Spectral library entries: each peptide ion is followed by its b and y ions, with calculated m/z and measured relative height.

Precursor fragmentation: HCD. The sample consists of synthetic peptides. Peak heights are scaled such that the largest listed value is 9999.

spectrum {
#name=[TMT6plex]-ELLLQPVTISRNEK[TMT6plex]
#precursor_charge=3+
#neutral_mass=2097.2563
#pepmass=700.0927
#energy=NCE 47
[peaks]
359.213	9999 (b1)
585.381	8197 (b3)
472.297	7797 (b2)
698.465	3100 (b4)
376.276	2700 (y1)
826.524	1899 (b5)
619.361	1200 (y3)
1272.747	1100 (y9)
505.318	800 (y2)
636.877	700 (y9^2)
862.494	300 (y5)
1076.626	300 (y7)
431.751	200 (y5^2)
488.293	200 (y6^2)
700.907	200 (y10^2)
757.449	200 (y11^2)
1400.806	200 (y10)
388.235	100 (y4^2)
538.817	100 (y7^2)
775.462	100 (y4)
813.991	100 (y12^2)
1175.695	100 (y8)
1513.890	100 (y11)
}

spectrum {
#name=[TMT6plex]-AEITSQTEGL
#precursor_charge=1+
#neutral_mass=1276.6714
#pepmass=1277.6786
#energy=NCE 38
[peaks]
430.250	9999 (b2)
543.334	3501 (b3)
644.382	2600 (b4)
301.207	2300 (b1)
731.414	1300 (b5)
859.472	1200 (b6)
960.520	500 (b7)
1089.562	400 (b8)
189.123	100 (y2)
1146.584	100 (b9)
}

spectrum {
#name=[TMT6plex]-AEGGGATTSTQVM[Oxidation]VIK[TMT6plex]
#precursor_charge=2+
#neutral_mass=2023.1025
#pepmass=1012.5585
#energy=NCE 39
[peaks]
376.276	9999 (y1)
489.360	4799 (y2)
430.250	4299 (b2)
672.351	3798 (b6)
773.399	3601 (b7)
1289.653	3300 (b12)
1190.585	3100 (b11)
301.207	3000 (b1)
874.447	2600 (b8)
588.428	2400 (y3)
601.314	2300 (b5)
1062.526	1899 (b10)
487.271	1700 (b3)
961.479	1500 (b9)
544.293	1400 (b4)
834.532	1300 (y5)
}

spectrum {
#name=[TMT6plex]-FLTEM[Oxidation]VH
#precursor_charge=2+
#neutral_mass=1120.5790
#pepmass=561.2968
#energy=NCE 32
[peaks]
156.077	9999 (y1)
867.448	3000 (b5)
720.413	2700 (b4)
966.517	1999 (b6)
255.145	1400 (y2)
490.323	900 (b2)
591.370	700 (b3)
377.239	400 (b1)
402.181	300 (y3)
745.355	100 (y6)
}

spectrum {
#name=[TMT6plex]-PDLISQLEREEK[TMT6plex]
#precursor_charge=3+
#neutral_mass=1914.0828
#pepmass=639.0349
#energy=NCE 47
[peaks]
442.250	9999 (b2)
555.334	5000 (b3)
376.276	3300 (y1)
668.418	2099 (b4)
505.318	1899 (y2)
634.361	1600 (y3)
737.427	1500 (y10^2)
395.735	1100 (y4^2)
755.450	1000 (b5)
883.509	700 (b6)
624.343	400 (y8^2)
1247.679	400 (y8)
680.885	200 (y9^2)
790.462	200 (y4)
1125.635	200 (b8)
1360.763	200 (y9)
327.223	100 (b1)
516.798	100 (y6^2)
794.941	100 (y11^2)
996.593	100 (b7)
1032.589	100 (y6)
1160.647	100 (y7)
1588.874	100 (y11)
}

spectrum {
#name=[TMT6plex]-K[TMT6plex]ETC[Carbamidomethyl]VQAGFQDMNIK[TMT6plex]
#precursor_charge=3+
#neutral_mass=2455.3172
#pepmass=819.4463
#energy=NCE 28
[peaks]
602.842	9999 (b6^2)
638.360	7099 (b7^2)
666.871	6801 (b8^2)
376.276	6298 (y1)
861.948	4699 (b11^2)
740.395	4299 (y11^2)
804.434	3701 (b10^2)
849.470	3401 (y5)
538.812	3100 (b5^2)
734.443	3100 (y4)
489.278	2800 (b4^2)
489.360	2300 (y2)
977.529	1800 (y6)
1181.619	1500 (y8)
358.739	1000 (b2^2)
984.490	1000 (b13^2)
1252.656	900 (y9)
927.468	700 (b12^2)
1041.032	700 (b14^2)
1124.597	600 (y7)
1204.676	600 (b6)
409.263	500 (b3^2)
1076.617	500 (b5)
587.428	300 (b1)
626.831	300 (y9^2)
1275.713	300 (b7)
1380.714	300 (y10)
294.218	200 (b1^2)
562.802	200 (y7^2)
690.861	200 (y10^2)
716.471	200 (b2)
817.518	200 (b3)
1332.735	200 (b8)
1479.783	200 (y11)
591.313	100 (y8^2)
}